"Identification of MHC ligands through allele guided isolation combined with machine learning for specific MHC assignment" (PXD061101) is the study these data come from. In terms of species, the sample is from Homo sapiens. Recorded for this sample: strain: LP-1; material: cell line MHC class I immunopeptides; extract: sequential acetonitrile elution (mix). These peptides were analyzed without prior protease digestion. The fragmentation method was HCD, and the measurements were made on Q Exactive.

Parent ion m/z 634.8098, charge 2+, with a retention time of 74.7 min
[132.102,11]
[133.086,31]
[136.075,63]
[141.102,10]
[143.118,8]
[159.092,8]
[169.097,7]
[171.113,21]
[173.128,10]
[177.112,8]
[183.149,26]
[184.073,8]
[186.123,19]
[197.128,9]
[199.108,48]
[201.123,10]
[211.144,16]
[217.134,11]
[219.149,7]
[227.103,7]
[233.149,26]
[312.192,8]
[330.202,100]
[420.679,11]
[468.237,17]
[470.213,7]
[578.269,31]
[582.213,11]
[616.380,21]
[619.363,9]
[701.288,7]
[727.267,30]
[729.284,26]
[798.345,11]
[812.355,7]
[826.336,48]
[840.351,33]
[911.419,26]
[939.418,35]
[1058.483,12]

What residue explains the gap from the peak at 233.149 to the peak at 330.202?
That is a gap of 97.053, so it matches proline (P) (residue mass 97.053).

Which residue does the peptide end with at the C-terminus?
That is leucine or isoleucine (L/I).

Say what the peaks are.
132.102 -> y1, 233.149 -> y2, 330.202 -> y3, 1058.483 -> y9, 578.269 -> y10^2, 211.144 -> b2, 840.351 -> b7, 420.679 -> b7^2, 939.418 -> b8, 470.213 -> b8^2, 312.192 -> y3-H2O, 183.149 -> a2, 812.355 -> a7, 911.419 -> a8, 171.113 -> internal-PT-CO, 197.128 -> internal-VP, 199.108 -> internal-PT, 727.267 -> internal-PFDDDH

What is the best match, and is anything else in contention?
LPFDDDHVPTL [99%]

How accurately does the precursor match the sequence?
The calculated value is m/z 634.8115, and the resulting error is -2.7 ppm.